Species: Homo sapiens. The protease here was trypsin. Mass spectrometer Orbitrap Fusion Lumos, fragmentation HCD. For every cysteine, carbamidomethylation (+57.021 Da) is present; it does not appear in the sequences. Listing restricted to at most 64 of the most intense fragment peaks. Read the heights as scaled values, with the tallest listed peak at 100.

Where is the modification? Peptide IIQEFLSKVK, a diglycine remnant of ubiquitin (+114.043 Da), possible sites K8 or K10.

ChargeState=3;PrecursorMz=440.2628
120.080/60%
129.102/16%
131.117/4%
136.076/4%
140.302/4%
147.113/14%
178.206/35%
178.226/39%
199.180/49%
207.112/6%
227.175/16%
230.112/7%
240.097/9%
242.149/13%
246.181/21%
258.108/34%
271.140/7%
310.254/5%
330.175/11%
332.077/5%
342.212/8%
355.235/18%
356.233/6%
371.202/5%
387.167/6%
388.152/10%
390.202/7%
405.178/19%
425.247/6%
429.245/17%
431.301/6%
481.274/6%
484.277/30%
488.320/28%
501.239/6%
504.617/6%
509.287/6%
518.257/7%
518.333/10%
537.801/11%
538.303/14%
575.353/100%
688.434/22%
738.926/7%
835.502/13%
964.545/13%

When tested against y_1 at 147.113 and y_2 at 246.181, the placement at K8 holds and the placement at K10 does not. IIQEFLSK[GG]VK, modified at K8.

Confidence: secure
Interpreted peaks: 147.113 y_1 | 246.181 y_2 | 488.320 y_3 | 575.353 y_4 | 688.434 y_5 | 835.502 y_6 | 964.545 y_7 | 227.175 b_2 | 355.235 b_3 | 484.277 b_4 | 129.102 y_1-H2O | 537.801 y_8-H2O 2+ | 199.180 a_2 | 230.112 int QE-CO | 240.097 int QE-H2O | 242.149 int IQ | 258.108 int QE | 330.175 int SK[GG] | 342.212 int K[GG]V | 387.167 int QEF-H2O | 390.202 int EFL | 405.178 int QEF | 429.245 int SK[GG]V | 120.080 Imm-F | 538.303 y_8-H2O 2+ 13C